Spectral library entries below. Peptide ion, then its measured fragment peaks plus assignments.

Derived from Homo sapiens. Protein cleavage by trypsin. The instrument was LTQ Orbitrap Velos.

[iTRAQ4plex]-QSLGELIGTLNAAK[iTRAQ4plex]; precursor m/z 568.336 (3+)
110.071:165|120.081:140|133.085:33|136.076:95|145.108:133 <intact tag>|158.092:53 <int NA-CO>|159.076:27 <int GT>|163.118:210|175.119:49|186.086:57 <int NA>|
187.144:60 <int TL-CO>|215.140:34 <int TL>|226.154:85|228.134:59 <int LN>|228.184:61|246.194:27|254.149:114|257.144:26|273.166:55 <b(1)>|291.215:621 <y(1)>|
325.195:28|330.709:25 <y(5)²⁺>|341.016:30|343.348:26|344.305:26|348.239:32|360.201:69 <b(2)>|362.252:556 <y(2)>|372.231:29 <y(6)-H2O²⁺>|386.721:63|
388.269:59|404.298:47|429.088:492|433.290:358 <y(3)>|434.285:50|438.286:27|443.265:53|473.284:112 <b(3)>|486.805:56|504.282:26|
513.298:30|530.306:251 <b(4)>|547.333:619 <y(4)>|555.836:47|558.294:40|631.354:81 <a(5)>|643.388:42 <y(5)-NH3>|659.348:999 <b(5)>|744.439:79 <y(6)-NH3>|745.459:34|
754.434:43|755.411:27 <b(6)-NH3>|761.458:35 <y(6)>|772.432:791 <b(6)>|800.484:76|801.467:80|818.486:179 <y(7)>|885.519:116 <b(7)>|942.545:72 <b(8)>|989.571:39|
990.598:40|1025.582:84 <b(9)-H2O>|1118.785:28|1269.865:27
Estimated probability: 0.99

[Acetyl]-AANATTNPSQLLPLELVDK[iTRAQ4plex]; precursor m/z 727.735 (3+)
129.055:98|136.076:48|145.107:97|147.076:65|149.023:241|167.034:66|183.149:246 <int LP-CO>|185.092:171 <b(2)>|185.165:52|186.087:353 <int AN>|
211.144:210 <int LP>|216.097:49 <int TN>|228.183:98|229.101:63|243.134:45 <int LE>|256.166:62|257.125:54 <int ANA>|259.093:81|260.160:58|279.159:181|
287.088:91|289.092:52|291.215:999 <y(1)>|295.140:101 <int TNP-H2O>|299.135:353 <b(3)>|313.151:217 <int TNP>|315.119:50|328.167:44|340.186:235 <int PLE>|358.124:88|
360.130:71|370.172:420 <b(4)>|388.268:94|404.299:156|406.243:288 <y(2)>|417.690:66|426.235:163 <int PSQL>|427.195:53 <int NPSQ>|430.145:53|430.242:62|
451.246:488|453.209:46 <b(5)-H2O>|453.275:138|454.191:59 <b(5)-NH3>|471.219:102 <b(5)>|479.291:99 <y(7)²⁺>|505.311:296 <y(3)>|536.248:71|537.235:43|539.321:57 <int PSQLL>|
543.326:90|554.256:97 <b(6)-H2O>|582.287:122|618.395:215 <y(4)>|633.404:102|635.340:56|639.309:61|667.369:57 <int PLELVD>|668.299:100 <b(7)-H2O>|708.329:101|
747.435:187 <y(5)>|860.523:76 <y(6)>|957.574:574 <y(7)>|983.516:49
Estimated probability: 0.99

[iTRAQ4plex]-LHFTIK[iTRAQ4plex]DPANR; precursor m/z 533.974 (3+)
110.070:202 <immonium H>|120.080:30 <immonium F>|145.106:152|159.091:18|163.117:135|166.060:19|175.118:112 <y(1)>|209.138:23|228.182:18|230.197:41 <a(1)>|
251.149:35|257.138:30|258.192:29 <b(1)>|291.213:57|377.742:27|388.231:24 <int K[iTRAQ4plex]D>|391.740:160|395.249:34 <b(2)>|404.297:75|422.739:22 <y(6)²⁺>|
423.199:19|427.275:40|439.239:20 <y(4)-H2O>|440.222:69 <y(4)-NH3>|441.273:69|443.745:36|448.247:24 <y(10)³⁺>|457.249:999 <y(4)>|464.246:99|477.289:89|
479.279:21 <y(7)²⁺>|479.970:31|501.312:37 <int IK[iTRAQ4plex]D>|511.779:22|512.773:42|514.826:34 <b(6)²⁺>|516.286:18|517.270:34|517.379:42|528.299:25 <precursor-NH3³⁺>|
529.804:59 <y(8)²⁺>|532.331:33|558.857:40|572.338:227 <b(7)²⁺>|576.360:18|602.359:98 <int TIK[iTRAQ4plex]D>|603.337:100 <y(9)²⁺>|614.370:55|618.428:106|625.353:29 <b(4)-H2O>|
634.403:20 <int FTIK[iTRAQ4plex]>|645.415:97|671.866:92 <y(10)²⁺>|673.420:27|717.494:77|719.449:20|725.466:24|728.402:65|728.906:72|749.427:124|
782.472:36|844.474:23 <y(6)>|886.484:65|999.567:24
Estimated probability: 0.99

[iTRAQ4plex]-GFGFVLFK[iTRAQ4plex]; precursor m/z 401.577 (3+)
110.071:311|111.044:45|120.081:329 <immonium F>|129.054:59|133.086:28|136.076:51|145.107:105|145.116:67|158.282:27|163.119:323|
175.119:128|202.132:29 <b(1)>|203.055:32|217.065:30|228.183:61|239.097:28|246.193:29|259.075:48|280.180:84|281.175:107|
282.982:133|287.143:78|288.172:41|291.215:825 <y(1)>|301.200:62|310.978:336|321.203:31 <a(2)>|328.990:88|331.175:37|333.530:32|
349.199:57 <b(2)>|359.704:190|378.879:113|388.261:42|388.548:45|394.211:38|396.228:35|403.207:54|404.299:77|404.949:26|
406.221:387 <b(3)>|418.994:221|420.273:36 <y(2)-H2O>|420.993:75|429.089:507|436.280:37|438.284:999 <y(2)>|442.253:40|485.936:188|495.765:59|
499.317:28|525.296:564 <a(4)>|551.367:219 <y(3)>|553.290:599 <b(4)>|563.319:41|574.291:57|575.343:33|624.364:76 <a(5)>|652.354:134 <b(5)>|653.368:31|
656.352:83|656.846:37|718.392:47|1058.631:28
Estimated probability: 0.99

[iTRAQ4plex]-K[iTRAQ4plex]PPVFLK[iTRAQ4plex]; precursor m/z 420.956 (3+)
110.073:206|120.082:146 <immonium F>|136.077:245|145.109:187|145.118:44|163.120:76|167.120:56 <int PP-CO>|169.136:193 <int PV-CO>|175.121:33|195.116:42 <int PP>|
195.161:258|197.131:123 <int PV>|209.160:89 <b(1)²⁺>|214.643:234|227.105:43|228.186:102|233.168:39|258.198:38|266.190:113|289.215:43|
291.219:999 <y(1)>|292.217:390|294.185:78 <int PPV>|296.176:48|301.203:95|303.206:50|304.214:51|329.236:92|340.750:40|341.751:314|
355.749:150 <b(4)²⁺>|374.253:100 <y(5)²⁺>|390.471:57|390.721:47|390.758:80|398.256:58|399.262:68|400.260:58|401.269:55|402.252:183|
404.305:430 <y(2)>|415.285:63 <precursor-NH3³⁺>|417.312:118 <b(1)>|419.283:56|422.780:407 <y(6)²⁺>|428.280:205|441.258:59 <int PPVF>|465.769:46|496.315:34|498.319:37|
499.789:36|527.341:38|538.391:35|549.371:52|551.375:897 <y(3)>|555.334:252|558.881:114|591.344:84|640.422:37|650.445:195 <y(4)>|
668.422:69|710.490:56 <b(4)>|747.500:329 <y(5)>|844.552:139 <y(6)>
Estimated probability: 0.90

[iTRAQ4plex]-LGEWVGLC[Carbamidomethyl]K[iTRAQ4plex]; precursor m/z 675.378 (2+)
110.071:260|120.081:222|133.043:76 <immonium C(cam)>|136.076:101|143.110:51|145.108:832 <intact tag>|157.134:43|158.044:88|159.092:303 <immonium W>|163.118:148|
169.134:42|171.113:69 <int GL>|171.149:53|175.085:39|175.119:134|183.149:51|185.128:72|185.165:50|197.127:39|203.066:68|
228.183:150|230.199:198 <a(1)>|231.061:100|241.134:40|246.195:74|256.166:93|258.160:59 <int WV-CO>|258.194:263 <b(1)>|274.189:39 <y(1)-NH3>|286.157:52 <int WV>|
291.216:999 <y(1)>|300.157:98|301.199:97|307.145:60|315.213:92 <b(2)>|348.233:49|360.235:99|373.152:88 <int GEW>|388.098:103|388.271:45|
416.264:378 <a(3)>|429.089:587|434.217:148 <y(2)-NH3>|442.250:38|444.258:999 <b(3)>|444.515:87|444.580:159|445.775:39|451.246:998 <y(2)>|501.183:45|
501.283:51|564.331:226 <y(3)>|584.336:44|586.363:87|602.343:331 <a(4)>|621.352:802 <y(4)>|630.335:279 <b(4)>|644.349:46|701.412:39 <a(5)>|720.418:245 <y(5)>|
729.411:77 <b(5)>|786.431:119 <b(6)>|906.507:85 <y(6)>|1205.657:49
Estimated probability: 0.99